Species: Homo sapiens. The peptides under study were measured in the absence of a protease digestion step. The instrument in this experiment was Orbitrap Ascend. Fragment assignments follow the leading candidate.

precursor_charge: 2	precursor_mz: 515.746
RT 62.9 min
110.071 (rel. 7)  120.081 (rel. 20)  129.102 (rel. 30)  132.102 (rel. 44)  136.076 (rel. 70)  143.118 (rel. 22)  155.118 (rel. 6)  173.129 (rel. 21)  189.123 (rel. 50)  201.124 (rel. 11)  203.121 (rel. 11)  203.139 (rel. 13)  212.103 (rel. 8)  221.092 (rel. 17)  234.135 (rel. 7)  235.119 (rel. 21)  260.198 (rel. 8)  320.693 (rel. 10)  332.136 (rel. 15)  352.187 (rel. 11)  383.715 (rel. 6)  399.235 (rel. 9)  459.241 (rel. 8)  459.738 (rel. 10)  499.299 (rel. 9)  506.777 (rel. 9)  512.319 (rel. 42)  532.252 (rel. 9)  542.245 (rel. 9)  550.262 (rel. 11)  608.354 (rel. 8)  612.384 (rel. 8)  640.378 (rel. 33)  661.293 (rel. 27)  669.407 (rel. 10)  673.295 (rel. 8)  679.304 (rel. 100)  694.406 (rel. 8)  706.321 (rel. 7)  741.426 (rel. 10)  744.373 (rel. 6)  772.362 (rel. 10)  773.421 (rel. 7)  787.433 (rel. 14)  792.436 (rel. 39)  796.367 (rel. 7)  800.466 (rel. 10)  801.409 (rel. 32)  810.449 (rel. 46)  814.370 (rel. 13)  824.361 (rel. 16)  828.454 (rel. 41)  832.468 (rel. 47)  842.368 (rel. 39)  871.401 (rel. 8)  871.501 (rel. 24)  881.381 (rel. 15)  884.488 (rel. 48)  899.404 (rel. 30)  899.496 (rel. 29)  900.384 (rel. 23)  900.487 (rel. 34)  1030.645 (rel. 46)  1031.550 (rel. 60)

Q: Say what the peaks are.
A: 132.102 is y1; 189.123 is y2; 352.187 is y3; 796.367 is y7; 235.119 is b2; 550.262 is b5; 679.304 is b6; 842.368 is b7; 332.136 is b3-18; 532.252 is b5-18; 661.293 is b6-18; 824.361 is b7-18; 881.381 is b8-18; 814.370 is a7; 542.245 is int(PDSIE); 110.071 is H immonium; 136.076 is Y immonium

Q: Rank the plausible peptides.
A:
#1 HPDSIEYGL	very high, 99%
Likely co-fragmented peptide: RELIQTSAL/2 at m/z 515.80, with 203.139 is y2; 399.235 is b3; 512.319 is b4; 640.378 is b5; 741.426 is b6; 828.454 is b7; 899.496 is b8